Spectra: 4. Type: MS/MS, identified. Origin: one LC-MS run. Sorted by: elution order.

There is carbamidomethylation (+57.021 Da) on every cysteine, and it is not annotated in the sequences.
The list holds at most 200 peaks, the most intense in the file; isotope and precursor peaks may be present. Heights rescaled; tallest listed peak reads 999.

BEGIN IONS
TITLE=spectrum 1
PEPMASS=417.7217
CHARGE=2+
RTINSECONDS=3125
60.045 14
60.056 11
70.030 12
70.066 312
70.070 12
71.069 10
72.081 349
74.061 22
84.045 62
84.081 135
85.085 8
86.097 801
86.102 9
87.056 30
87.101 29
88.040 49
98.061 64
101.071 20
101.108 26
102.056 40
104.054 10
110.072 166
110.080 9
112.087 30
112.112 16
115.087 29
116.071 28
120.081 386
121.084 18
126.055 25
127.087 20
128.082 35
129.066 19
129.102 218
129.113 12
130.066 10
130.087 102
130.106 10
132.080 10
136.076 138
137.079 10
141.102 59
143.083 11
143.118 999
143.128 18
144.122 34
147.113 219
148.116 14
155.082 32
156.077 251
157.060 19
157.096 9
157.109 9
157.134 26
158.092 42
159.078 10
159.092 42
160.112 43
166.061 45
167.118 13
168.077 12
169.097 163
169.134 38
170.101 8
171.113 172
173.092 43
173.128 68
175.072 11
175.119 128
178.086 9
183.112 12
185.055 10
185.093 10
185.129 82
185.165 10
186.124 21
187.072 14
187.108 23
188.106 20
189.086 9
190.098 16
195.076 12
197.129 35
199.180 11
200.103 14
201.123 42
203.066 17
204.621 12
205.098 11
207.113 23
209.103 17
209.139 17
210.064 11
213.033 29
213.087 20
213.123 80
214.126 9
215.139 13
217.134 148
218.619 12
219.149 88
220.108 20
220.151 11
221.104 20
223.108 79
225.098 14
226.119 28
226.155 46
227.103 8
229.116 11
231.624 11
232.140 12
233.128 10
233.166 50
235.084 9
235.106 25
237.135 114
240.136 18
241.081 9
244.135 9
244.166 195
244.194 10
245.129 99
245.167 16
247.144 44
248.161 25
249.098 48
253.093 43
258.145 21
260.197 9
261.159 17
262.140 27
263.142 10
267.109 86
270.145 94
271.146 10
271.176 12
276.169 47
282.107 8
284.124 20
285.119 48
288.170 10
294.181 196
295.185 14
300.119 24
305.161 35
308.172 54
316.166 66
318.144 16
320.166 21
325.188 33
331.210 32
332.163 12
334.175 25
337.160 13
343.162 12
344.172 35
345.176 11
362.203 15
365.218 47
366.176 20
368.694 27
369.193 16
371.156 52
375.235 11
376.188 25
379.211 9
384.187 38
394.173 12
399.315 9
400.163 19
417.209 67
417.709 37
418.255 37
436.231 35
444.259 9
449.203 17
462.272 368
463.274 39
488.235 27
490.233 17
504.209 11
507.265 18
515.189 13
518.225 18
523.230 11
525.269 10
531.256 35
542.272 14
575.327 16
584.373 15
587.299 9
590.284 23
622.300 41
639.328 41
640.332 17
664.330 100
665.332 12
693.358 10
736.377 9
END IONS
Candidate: GLSDPAFK (prob. 0.98)
Explained intensity: 50%
Observed mass: 833.429 Da
Assigned peaks: 60.045 is S immonium, 70.066 is P immonium, 71.069 is P immonium 13C, 84.081 is K-NH3 immonium, 85.085 is K-NH3 immonium 13C, 86.097 is L/I immonium, 87.101 is L/I immonium 13C, 88.040 is D immonium, 101.108 is K immonium, 120.081 is F immonium, 121.084 is F immonium 13C, 129.102 is y1-H2O, 130.087 is y1-NH3, 141.102 is internal PA-CO, 143.118 is a2, 144.122 is a2 13C, 147.113 is y1, 148.116 is y1 13C, 169.097 is internal PA, 170.101 is internal PA 13C, 171.113 is b2, 173.128 is internal LS-CO, 175.072 is internal SD-CO, 183.112 is internal LS-H2O, 185.055 is internal SD-H2O, 185.093 is internal DP-CO, 201.123 is internal LS, 203.066 is internal SD, 213.087 is internal DP, 240.136 is b3-H2O, 258.145 is b3, 276.169 is y2-H2O, 282.107 is internal SDP-H2O, 284.124 is internal DPA, 294.181 is y2, 295.185 is y2 13C, 300.119 is internal SDP, 316.166 is internal PAF, 365.218 is y3, 371.156 is internal SDPA, 444.259 is y4-H2O, 462.272 is y4, 463.274 is y4 13C, 664.330 is y6, 665.332 is y6 13C

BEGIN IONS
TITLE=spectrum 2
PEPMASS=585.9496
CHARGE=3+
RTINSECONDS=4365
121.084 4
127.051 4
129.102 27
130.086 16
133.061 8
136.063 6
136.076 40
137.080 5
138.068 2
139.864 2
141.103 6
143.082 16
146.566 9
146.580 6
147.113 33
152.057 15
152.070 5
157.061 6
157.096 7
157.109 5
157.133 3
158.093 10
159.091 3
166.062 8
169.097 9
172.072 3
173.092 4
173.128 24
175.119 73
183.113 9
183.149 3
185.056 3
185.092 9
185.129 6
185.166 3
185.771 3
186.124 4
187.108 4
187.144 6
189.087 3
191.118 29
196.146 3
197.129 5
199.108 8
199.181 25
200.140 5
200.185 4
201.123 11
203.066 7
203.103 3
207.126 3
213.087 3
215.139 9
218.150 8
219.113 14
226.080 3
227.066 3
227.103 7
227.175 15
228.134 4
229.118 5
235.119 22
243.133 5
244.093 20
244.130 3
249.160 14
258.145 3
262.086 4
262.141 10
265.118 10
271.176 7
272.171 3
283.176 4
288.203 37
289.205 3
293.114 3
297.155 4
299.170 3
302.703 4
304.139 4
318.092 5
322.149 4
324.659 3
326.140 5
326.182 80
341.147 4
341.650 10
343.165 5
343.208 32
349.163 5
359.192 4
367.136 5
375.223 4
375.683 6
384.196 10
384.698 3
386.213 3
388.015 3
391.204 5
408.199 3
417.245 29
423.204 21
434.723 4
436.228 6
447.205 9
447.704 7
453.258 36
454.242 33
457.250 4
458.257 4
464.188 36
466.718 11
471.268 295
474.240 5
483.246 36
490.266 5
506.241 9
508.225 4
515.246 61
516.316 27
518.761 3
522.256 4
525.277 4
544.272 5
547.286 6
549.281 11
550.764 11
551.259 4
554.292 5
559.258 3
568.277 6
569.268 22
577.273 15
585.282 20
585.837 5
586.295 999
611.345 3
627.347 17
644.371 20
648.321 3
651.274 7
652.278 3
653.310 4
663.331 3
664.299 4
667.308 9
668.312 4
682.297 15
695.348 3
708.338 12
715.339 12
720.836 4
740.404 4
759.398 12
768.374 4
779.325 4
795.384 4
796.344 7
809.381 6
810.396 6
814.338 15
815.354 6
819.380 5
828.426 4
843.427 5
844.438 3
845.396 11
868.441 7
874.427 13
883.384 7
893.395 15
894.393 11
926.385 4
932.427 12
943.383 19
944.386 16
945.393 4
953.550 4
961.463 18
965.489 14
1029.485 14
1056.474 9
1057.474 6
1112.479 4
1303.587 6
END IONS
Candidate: FAPHNDISDDQVEIR (prob. 0.99)
Explained intensity: 11%
Observed mass: 1754.827 Da
Assigned peaks: 157.109 is y1-H2O, 158.093 is y1-NH3, 175.119 is y1, 191.118 is a2, 219.113 is b2, 271.176 is y2-NH3, 288.203 is y2, 289.205 is y2 13C, 341.650 is b6^2+, 417.245 is y3, 516.316 is y4, 627.347 is y5-NH3, 644.371 is y5, 682.297 is b6, 720.836 is y12^2+, 759.398 is y6, 795.384 is b7, 874.427 is y7, 961.463 is y8, 1112.479 is b10
Probably mixed in: GNTIAHSTFLEAENPR (3+, m/z 586.29): 172.072 is b2, 272.171 is y2, 386.213 is y3, 586.295 is y5, 715.339 is y6, 828.426 is y7

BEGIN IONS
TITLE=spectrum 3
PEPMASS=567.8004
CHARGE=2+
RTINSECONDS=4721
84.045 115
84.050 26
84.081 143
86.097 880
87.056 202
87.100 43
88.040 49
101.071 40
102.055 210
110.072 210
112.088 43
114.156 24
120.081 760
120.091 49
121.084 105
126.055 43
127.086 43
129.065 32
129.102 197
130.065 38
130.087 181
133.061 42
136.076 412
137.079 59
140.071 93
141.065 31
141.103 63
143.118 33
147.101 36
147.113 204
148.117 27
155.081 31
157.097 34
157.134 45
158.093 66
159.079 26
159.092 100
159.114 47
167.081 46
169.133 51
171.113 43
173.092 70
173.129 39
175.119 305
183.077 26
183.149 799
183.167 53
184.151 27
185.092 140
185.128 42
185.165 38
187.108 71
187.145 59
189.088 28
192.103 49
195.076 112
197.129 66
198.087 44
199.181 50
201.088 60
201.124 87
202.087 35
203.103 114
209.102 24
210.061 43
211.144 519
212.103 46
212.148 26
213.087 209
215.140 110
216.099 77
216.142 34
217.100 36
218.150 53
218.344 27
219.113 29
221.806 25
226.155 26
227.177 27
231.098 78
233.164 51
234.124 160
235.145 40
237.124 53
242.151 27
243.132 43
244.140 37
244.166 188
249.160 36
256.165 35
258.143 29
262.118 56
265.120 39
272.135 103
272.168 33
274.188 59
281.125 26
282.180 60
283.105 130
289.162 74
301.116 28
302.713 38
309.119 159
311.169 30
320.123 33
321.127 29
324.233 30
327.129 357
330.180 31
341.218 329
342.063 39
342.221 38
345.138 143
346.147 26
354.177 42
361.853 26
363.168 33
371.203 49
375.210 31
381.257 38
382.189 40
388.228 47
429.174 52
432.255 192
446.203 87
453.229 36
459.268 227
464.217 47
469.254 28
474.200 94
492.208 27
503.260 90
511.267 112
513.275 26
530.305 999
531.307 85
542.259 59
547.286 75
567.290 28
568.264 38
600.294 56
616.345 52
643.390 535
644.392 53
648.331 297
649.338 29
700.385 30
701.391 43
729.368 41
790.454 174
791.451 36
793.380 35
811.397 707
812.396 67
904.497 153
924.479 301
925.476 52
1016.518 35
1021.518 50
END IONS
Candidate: ETNFIAAVNR (prob. 0.99)
Explained intensity: 39%
Observed mass: 1133.586 Da
Assigned peaks: 84.045 is E-H2O immonium, 86.097 is L/I immonium, 87.056 is N immonium, 87.100 is L/I immonium 13C, 102.055 is a1, 112.088 is R-NH3 immonium, 120.081 is F immonium, 121.084 is F immonium 13C, 158.093 is y1-NH3, 175.119 is y1, 203.103 is a2, 213.087 is b2-H2O, 231.098 is b2, 242.151 is internal AAV, 256.165 is internal IAA, 272.135 is y2-NH3, 289.162 is y2, 327.129 is b3-H2O, 345.138 is b3, 363.168 is internal TNF, 371.203 is y3-NH3, 388.228 is y3, 459.268 is y4, 464.217 is a4, 474.200 is b4-H2O, 492.208 is b4, 513.275 is y5-NH3, 530.305 is y5, 531.307 is y5 13C, 643.390 is y6, 644.392 is y6 13C, 790.454 is y7, 791.451 is y7 13C, 904.497 is y8
Probably mixed in: LPIYTDSVAR (2+, m/z 567.81): 211.144 is b2, 432.255 is y4, 547.286 is y5, 648.331 is y6, 811.397 is y7, 924.479 is y8

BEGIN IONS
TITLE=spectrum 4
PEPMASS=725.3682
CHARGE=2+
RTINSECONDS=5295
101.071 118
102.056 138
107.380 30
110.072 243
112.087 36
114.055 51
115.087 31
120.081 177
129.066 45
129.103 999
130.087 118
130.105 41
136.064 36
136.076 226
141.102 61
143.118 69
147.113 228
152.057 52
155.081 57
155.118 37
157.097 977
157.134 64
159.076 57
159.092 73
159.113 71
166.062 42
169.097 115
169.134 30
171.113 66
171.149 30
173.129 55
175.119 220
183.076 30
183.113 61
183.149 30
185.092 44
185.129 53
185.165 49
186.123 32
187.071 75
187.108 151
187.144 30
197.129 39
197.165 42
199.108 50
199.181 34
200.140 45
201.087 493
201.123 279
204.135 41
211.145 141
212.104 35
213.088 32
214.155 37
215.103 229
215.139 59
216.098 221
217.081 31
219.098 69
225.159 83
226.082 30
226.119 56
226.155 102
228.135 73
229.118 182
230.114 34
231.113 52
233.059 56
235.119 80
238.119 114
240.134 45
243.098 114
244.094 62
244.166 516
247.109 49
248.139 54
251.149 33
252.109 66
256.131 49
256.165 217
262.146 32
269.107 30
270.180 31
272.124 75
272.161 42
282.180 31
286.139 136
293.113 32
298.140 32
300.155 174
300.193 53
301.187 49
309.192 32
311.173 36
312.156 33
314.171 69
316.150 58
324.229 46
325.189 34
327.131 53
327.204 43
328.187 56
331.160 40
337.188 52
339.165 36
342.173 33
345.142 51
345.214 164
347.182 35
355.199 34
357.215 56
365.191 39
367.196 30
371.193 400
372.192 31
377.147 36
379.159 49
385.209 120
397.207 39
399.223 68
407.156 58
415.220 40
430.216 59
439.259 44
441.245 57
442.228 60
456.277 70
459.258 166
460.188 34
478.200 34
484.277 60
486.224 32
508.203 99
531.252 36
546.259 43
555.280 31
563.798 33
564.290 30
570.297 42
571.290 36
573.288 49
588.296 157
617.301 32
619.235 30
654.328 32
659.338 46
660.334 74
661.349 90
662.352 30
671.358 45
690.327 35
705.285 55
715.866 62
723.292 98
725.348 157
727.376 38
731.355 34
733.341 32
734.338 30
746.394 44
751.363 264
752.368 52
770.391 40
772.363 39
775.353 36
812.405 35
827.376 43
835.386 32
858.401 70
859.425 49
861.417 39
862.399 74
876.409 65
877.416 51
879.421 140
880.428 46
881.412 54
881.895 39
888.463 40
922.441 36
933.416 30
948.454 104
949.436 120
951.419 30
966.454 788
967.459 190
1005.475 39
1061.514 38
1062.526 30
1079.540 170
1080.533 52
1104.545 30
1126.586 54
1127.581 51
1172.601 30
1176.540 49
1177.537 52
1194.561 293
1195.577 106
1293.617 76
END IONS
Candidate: GVVDISQYENTPK (prob. 0.99)
Explained intensity: 51%
Observed mass: 1448.722 Da
Assigned peaks: 101.071 is Q immonium, 102.056 is E immonium, 129.103 is a2, 130.087 is y1-NH3, 130.105 is a2 13C, 136.076 is Y immonium, 147.113 is y1, 157.097 is b2, 171.113 is internal TP-CO, 173.129 is internal IS-CO, 183.113 is internal IS-H2O, 187.108 is internal VD-CO, 199.108 is internal TP, 201.123 is internal IS, 215.103 is internal VD, 216.098 is internal SQ, 226.082 is internal EN-H2O, 226.155 is y2-H2O, 229.118 is internal DI, 244.094 is internal EN, 244.166 is y2, 256.165 is b3, 293.113 is internal YE, 298.140 is internal DIS-H2O, 314.171 is internal VVD, 316.150 is internal DIS, 327.131 is internal ENT-H2O, 327.204 is y3-H2O, 328.187 is y3-NH3, 345.142 is internal ENT, 345.214 is y3, 371.193 is b4, 372.192 is b4 13C, 379.159 is internal SQY, 407.156 is internal YEN, 415.220 is internal VDIS, 441.245 is y4-H2O, 442.228 is y4-NH3, 459.258 is y4, 484.277 is b5, 508.203 is internal SQYE, 588.296 is y5, 751.363 is y6, 752.368 is y6 13C, 861.417 is y7-H2O, 862.399 is y7-NH3, 879.421 is y7, 880.428 is y7 13C, 966.454 is y8, 967.459 is y8 13C, 1079.540 is y9, 1177.537 is y10-NH3, 1194.561 is y10

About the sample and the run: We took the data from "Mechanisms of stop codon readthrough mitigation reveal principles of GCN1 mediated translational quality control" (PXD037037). Species listed for the study: Caenorhabditis elegans and Homo sapiens. Protein cleavage by trypsin. Fragmentation by HCD; spectra measured on Q Exactive HF.